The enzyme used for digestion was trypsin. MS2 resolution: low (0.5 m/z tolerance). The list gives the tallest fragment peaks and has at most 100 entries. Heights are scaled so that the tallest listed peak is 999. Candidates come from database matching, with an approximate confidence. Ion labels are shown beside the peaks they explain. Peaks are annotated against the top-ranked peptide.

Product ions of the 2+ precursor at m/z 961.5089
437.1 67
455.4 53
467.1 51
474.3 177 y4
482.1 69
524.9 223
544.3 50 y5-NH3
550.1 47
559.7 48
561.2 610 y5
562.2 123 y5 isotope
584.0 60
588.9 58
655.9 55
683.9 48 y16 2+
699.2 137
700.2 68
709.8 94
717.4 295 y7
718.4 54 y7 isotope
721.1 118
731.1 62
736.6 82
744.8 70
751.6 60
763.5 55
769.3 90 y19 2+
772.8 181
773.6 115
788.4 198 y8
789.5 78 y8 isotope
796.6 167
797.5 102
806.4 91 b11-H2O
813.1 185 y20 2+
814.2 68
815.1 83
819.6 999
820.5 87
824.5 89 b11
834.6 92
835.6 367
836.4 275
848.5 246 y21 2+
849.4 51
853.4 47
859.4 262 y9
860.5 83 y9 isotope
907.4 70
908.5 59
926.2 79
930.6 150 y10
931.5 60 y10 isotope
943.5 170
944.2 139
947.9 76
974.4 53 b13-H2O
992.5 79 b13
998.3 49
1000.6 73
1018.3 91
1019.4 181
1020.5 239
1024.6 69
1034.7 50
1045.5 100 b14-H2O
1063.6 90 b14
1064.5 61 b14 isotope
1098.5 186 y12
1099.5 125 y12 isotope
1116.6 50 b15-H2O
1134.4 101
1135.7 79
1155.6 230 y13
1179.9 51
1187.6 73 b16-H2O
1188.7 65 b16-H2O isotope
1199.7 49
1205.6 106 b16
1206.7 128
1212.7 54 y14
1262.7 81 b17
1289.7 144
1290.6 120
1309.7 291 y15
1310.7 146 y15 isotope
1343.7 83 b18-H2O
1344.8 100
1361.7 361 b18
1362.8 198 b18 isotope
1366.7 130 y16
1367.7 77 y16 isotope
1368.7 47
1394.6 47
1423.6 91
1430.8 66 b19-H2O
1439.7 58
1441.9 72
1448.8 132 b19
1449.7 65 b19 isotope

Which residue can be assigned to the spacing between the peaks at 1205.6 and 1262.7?
Gap: 57.1 | Match: glycine (G) | Residue mass: 57.0

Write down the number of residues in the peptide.
The peptide is 23 residues long.

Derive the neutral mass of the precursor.
Taking the proton mass 1.00728 off the m/z and then multiplying by 2 gives 1921.003 Da.

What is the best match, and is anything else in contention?
LLASGGGGPGGPAAAAGVSPTTR (prob. 99%)

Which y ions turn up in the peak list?
y4, y5, y7, y8, y9, y10, y12, y13, y14, y15, y16, y19, y20 and y21.

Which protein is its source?
HECT-type E3 ubiquitin transferase (CHLRE_01g012450v5, A0A2K3E5J0), residues 3037 to 3059.

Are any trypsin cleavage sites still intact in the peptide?
Missed cleavages: none.

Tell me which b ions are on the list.
b11, b13, b14, b16, b17, b18 and b19.